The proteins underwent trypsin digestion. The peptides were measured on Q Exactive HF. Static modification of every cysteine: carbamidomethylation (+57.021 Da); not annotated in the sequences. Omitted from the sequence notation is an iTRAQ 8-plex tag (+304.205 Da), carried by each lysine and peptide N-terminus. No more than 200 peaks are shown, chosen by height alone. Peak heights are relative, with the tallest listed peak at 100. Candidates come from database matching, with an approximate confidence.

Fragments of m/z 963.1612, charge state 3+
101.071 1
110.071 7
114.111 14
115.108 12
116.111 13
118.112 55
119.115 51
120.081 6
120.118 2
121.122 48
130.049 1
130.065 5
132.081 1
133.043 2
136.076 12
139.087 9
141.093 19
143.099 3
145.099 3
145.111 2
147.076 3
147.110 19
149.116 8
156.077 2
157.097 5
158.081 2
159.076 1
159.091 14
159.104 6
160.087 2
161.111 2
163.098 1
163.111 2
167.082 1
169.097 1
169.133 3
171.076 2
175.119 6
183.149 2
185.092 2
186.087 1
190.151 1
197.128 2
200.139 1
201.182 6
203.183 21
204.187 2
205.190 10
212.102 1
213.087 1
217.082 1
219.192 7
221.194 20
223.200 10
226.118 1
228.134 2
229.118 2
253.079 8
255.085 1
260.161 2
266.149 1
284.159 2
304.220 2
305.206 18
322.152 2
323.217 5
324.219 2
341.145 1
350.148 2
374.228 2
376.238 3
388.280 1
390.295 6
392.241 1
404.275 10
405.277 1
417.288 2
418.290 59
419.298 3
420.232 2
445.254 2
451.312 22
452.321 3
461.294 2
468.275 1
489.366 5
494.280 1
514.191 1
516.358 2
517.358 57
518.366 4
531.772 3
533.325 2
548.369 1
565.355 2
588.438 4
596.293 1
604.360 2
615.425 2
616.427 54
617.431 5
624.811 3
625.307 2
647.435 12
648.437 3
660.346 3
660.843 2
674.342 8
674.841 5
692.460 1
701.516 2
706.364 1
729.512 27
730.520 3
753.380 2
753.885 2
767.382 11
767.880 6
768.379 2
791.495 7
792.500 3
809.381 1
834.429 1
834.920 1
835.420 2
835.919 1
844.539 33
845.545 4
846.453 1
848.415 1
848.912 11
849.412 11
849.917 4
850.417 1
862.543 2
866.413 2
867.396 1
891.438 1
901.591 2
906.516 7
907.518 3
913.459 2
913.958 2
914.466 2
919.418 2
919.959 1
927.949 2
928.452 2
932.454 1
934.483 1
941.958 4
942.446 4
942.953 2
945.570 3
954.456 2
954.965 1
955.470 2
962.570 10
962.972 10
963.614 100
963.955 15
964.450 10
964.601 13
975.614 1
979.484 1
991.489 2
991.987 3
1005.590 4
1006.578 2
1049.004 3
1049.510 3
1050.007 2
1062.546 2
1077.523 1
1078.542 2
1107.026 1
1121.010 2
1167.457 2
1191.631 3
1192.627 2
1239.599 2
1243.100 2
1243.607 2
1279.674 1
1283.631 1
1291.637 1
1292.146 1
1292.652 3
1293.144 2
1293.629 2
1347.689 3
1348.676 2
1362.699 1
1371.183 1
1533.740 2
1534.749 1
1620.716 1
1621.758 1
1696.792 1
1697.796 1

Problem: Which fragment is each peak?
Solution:
451.312 → y1+ +K
647.435 → y3+ +PV
791.495 → y5+ +GS
906.516 → y6+ +D
1005.590 → y7+ +V
913.459 → y13++
404.275 → b1+ +V
461.294 → b2+ +G
1062.546 → b8+
531.772 → b8++
596.293 → b9++ +E
624.811 → b10++ +G
1347.689 → b11+ +V
674.342 → b11++
1533.740 → b12+ +W
767.382 → b12++
1696.792 → b13+ +Y
848.912 → b13++
941.958 → b14++ +W
991.489 → b15++ +V
1049.004 → b16++ +D
1077.523 → b17++ +G
1121.010 → b18++ +S
445.254 → y6-NH3++
266.149 → SPV-H2O internal
284.159 → SPV internal
136.076 → immonium Y
159.091 → immonium W
114.111 → tag reporter
115.108 → tag reporter
116.111 → tag reporter
118.112 → tag reporter
119.115 → tag reporter
120.118 → tag reporter
121.122 → tag reporter
405.277 → b1+ isotope
625.307 → b10++ isotope
648.437 → y3+ isotope
674.841 → b11++ isotope
767.880 → b12++ isotope
768.379 → b12++ 2nd isotope
792.500 → y5+ isotope
849.412 → b13++ isotope
849.917 → b13++ 2nd isotope
850.417 → b13++ 3rd isotope
907.518 → y6+ isotope
913.958 → y13++ isotope
914.466 → y13++ 2nd isotope
991.987 → b15++ isotope
1049.510 → b16++ isotope
1050.007 → b16++ 2nd isotope
1534.749 → b12+ isotope
1697.796 → b13+ isotope

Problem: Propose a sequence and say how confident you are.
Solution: VGGTDRGDEGVWYWVDGSPVK [firm]

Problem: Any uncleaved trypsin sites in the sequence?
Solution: Cleavage was missed after R6, for a total of 1.

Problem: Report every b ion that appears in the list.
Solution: b1, b2, b8, b9, b10, b11, b12, b13, b14, b15, b16, b17 and b18.

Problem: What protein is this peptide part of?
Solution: Lectin B isoform 2 (C7M84_007818, A0A423UBM5), residues 89 to 109.